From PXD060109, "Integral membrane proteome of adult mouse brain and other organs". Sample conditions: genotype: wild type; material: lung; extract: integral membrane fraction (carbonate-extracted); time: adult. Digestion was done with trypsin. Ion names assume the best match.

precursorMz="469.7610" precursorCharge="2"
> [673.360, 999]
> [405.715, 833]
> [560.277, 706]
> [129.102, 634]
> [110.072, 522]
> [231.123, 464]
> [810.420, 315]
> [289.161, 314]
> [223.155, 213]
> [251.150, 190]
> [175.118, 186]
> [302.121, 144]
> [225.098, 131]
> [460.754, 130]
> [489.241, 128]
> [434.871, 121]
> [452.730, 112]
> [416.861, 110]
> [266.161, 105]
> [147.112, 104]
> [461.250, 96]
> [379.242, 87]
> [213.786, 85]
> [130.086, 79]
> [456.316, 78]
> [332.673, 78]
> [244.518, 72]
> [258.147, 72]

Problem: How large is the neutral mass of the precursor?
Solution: 937.507 Da, which is the difference m/z − 1.00728 multiplied by 2.

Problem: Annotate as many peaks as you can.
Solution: 110.072 is imm H, 175.118 is y1, 223.155 is HL-28 internal, 251.150 is HL internal, 266.161 is b2, 289.161 is y2, 379.242 is b3, 405.715 is y7^2+, 460.754 is parent-18^2+, 461.250 is parent-17^2+, 489.241 is y4, 560.277 is y5, 673.360 is y6, 810.420 is y7

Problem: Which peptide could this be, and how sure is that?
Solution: KHLAAENR
Conf.: 0.99

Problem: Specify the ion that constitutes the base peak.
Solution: The peak at m/z 673.360 is y6: the last 6 residues (LAAENR), charge 1+.